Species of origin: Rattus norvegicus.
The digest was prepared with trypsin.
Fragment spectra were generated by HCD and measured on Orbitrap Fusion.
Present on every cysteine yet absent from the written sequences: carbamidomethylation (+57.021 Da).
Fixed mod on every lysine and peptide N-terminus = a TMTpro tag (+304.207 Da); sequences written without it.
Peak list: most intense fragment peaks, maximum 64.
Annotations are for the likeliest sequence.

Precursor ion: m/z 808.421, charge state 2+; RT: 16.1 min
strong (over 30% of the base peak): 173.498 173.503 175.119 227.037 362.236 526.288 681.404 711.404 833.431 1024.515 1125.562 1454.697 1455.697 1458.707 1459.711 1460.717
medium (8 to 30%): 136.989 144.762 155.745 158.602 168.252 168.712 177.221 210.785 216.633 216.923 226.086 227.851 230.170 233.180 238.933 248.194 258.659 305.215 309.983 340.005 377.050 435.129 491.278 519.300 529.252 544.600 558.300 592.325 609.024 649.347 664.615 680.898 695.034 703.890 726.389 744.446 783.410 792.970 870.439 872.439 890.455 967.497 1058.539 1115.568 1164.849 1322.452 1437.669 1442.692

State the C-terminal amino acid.
R, that is, arginine.

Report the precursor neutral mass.
With 1.00728 as the proton mass, (m/z − 1.00728) × 2 = 1614.827 Da.

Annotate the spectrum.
[(175.119, "y1 +R"), (558.300, "y6"), (726.389, "y8 +PA"), (783.410, "y9 +G"), (870.439, "y10 +S"), (967.497, "y11 +P"), (1024.515, "y12 +G"), (1125.562, "y13 +T"), (362.236, "b1 +G"), (491.278, "b2 +E"), (592.325, "b3 +T"), (649.347, "b4 +G"), (833.431, "b6 +PS"), (890.455, "b7 +G"), (1058.539, "b9 +PA"), (1115.568, "b10 +G"), (872.439, "b7-H2O"), (305.215, "cleaved tag")]

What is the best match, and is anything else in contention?
GETGPSGPAGPTGAR - firm, 99%

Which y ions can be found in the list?
y1, y6, y8, y9, y10, y11, y12 and y13.

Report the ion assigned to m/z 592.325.
m/z 592.325: b3, the first 3 residues (GET), charge 1+.

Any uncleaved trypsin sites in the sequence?
No, none.

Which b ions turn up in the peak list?
b1, b2, b3, b4, b6, b7, b9 and b10.